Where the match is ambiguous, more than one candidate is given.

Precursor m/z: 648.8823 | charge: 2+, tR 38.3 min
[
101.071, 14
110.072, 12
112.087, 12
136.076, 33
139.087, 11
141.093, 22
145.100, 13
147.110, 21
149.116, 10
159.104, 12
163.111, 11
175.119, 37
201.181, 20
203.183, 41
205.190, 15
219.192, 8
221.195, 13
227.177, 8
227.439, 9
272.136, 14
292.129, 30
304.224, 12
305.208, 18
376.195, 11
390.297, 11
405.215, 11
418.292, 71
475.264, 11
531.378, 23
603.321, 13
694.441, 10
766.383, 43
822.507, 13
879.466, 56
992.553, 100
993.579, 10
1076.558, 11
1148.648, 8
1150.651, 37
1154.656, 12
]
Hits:
  [+304.2054]-LIYQVSNR: 0.99
Precursor error: -0.3 ppm
Neutral mass: 1295.750 Da
Peak assignments: [(175.119, "y1 +R"), (376.195, "y3 +SN"), (475.264, "y4 +V"), (603.321, "y5 +Q"), (766.383, "y6 +Y"), (879.466, "y7 +I"), (418.292, "b1 +[+304.2054]-L"), (531.378, "b2 +I"), (694.441, "b3 +Y"), (822.507, "b4 +Q"), (272.136, "y2-NH3"), (390.297, "a1"), (292.129, "internal YQ"), (405.215, "internal IYQ"), (101.071, "immonium Q"), (112.087, "immonium R-NH3"), (136.076, "immonium Y")]

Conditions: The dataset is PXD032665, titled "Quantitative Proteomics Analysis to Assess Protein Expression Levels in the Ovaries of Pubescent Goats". The sample is from Capra hircus. Sample conditions: strain: Anhui white goat; material: ovary; itraq mix: prepubertal and pubertal ovaries. Digestion of the proteins employed trypsin. These spectra were measured on Q Exactive HF.